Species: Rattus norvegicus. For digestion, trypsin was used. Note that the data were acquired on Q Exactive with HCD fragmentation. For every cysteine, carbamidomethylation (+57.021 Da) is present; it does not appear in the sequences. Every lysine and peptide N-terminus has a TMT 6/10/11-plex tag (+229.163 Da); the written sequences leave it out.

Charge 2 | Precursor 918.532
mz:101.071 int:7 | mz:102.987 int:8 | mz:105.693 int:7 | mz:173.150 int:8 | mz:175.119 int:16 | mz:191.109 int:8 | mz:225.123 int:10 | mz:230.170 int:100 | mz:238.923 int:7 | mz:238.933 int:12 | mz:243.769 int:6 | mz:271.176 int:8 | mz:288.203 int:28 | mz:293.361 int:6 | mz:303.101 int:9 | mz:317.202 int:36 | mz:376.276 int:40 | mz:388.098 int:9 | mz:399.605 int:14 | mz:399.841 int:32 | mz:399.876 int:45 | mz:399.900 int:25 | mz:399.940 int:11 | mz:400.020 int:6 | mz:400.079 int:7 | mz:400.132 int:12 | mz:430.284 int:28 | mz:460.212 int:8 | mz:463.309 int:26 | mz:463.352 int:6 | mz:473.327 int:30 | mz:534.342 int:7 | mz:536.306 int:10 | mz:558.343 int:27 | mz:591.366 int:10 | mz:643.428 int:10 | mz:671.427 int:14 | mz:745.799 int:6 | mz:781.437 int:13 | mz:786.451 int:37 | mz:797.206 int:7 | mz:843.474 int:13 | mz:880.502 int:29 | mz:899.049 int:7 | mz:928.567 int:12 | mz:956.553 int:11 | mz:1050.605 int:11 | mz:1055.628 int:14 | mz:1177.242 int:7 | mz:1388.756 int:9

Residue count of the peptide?
Length: 13 residues.

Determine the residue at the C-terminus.
Residue: lysine (K).

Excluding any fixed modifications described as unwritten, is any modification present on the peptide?
Yes, as follows: oxidation to kynurenine on W9.

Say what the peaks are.
101.071 imm Q, 230.170 cleaved tag, 317.202 b1, 376.276 y1, 430.284 b2, 463.309 y2, 534.342 y3, 558.343 b3, 591.366 y4, 643.428 a4, 671.427 b4, 781.437 y5, 786.451 b5, 843.474 b6, 880.502 y6, 928.567 a7, 956.553 b7, 1050.605 y8, 1055.628 b8, 1388.756 y11-H2O

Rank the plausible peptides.
SIQLDGLVW[+3.9949]GASK
Reliability: 90%

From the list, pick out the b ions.
b1, b2, b3, b4, b5, b6, b7 and b8.

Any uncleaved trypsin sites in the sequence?
No site was missed.